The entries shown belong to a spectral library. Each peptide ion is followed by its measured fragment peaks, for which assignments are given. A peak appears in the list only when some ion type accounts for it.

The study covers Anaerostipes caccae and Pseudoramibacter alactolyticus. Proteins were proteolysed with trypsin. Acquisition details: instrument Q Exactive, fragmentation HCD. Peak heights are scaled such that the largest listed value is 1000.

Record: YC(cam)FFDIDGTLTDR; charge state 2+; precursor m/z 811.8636
120.081:453 (imm F)
136.076:730 (imm Y)
175.119:248 (y(1))
197.128:142 (TL-H2O internal)
199.070:71 (TD-H2O internal)
201.123:120 (DI-CO internal)
215.139:244 (TL internal)
217.081:115 (TD internal)
229.118:100 (DI internal)
296.106:207 (a(2))
324.102:695 (b(2))
391.193:88 (y(3))
471.172:182 (b(3))
662.347:760 (y(6))
777.372:594 (y(7))
890.463:429 (y(8))
1005.486:709 (y(9))
1152.558:646 (y(10))
1299.625:1000 (y(11))
1459.668:89 (y(12))
How sure: high

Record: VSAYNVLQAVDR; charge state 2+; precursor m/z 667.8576
131.081:122 (SA-CO internal)
136.076:512 (imm Y)
159.076:93 (SA internal)
159.113:143 (a(2))
169.097:314 (b(2)-H2O)
175.119:386 (y(1))
187.108:147 (b(2))
240.134:397 (b(3)-H2O)
258.145:172 (b(3))
278.113:169 (YN internal)
290.145:92 (y(2))
460.252:194 (y(4))
518.222:121 (b(5)-NH3)
535.250:97 (b(5))
571.282:95 (y(5)-NH3)
588.310:360 (y(5))
701.393:1000 (y(6))
800.461:395 (y(7))
914.502:625 (y(8))
1077.571:298 (y(9))
1148.606:246 (y(10))
1235.639:145 (y(11))
How sure: high